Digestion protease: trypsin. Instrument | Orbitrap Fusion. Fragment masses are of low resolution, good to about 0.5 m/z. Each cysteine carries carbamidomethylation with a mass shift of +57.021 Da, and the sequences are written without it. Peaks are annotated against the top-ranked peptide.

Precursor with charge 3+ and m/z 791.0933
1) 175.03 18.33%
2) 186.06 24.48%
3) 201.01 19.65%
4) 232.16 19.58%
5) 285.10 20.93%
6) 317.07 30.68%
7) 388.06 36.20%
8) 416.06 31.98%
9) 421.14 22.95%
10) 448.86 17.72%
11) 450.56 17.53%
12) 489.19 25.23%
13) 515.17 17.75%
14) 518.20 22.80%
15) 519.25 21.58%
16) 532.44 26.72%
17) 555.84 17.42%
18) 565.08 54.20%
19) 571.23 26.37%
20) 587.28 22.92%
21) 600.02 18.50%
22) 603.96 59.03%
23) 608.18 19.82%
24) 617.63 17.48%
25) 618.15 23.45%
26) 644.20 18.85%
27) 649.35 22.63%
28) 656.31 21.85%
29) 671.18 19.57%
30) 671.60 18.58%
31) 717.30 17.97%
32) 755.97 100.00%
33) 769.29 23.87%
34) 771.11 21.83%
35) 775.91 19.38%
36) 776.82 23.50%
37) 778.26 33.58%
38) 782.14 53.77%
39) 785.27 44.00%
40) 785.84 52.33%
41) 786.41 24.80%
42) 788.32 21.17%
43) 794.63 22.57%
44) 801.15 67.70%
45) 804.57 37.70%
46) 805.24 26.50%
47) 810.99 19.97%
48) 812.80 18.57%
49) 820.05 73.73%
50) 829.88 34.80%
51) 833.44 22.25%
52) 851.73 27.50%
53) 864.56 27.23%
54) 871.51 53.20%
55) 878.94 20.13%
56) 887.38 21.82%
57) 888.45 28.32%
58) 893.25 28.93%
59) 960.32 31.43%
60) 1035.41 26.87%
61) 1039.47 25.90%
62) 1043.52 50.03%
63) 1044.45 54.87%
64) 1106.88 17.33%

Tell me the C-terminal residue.
R, that is, arginine.

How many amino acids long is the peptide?
Length: 24 residues.

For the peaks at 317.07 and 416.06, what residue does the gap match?
Measured gap 98.99 versus residue mass 99.07: a match to valine (V).

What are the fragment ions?
175.03 y1; 232.16 y2; 489.19 y4; 603.96 y5; 717.30 y6; 788.32 y7; 887.38 y8; 1043.52 y10; 785.84 y16^2; 878.94 y18^2; 317.07 b3; 416.06 b4; 515.17 b5; 608.18 b13^2; 587.28 y5-NH3; 1039.47 b11-H2O

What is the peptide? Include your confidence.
{"MANVVTVSPGTGTIGVVALDKEGR": "confident"}

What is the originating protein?
Asparaginase (Tery_0258, Q119T2), residues 157 to 180.

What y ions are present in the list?
y1, y2, y4, y5, y6, y7, y8, y10, y16 and y18.

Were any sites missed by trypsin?
missed=1; after K21.

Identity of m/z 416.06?
The peak at m/z 416.06 comes from b4, that is, the first 4 residues (MANV), charge 1+.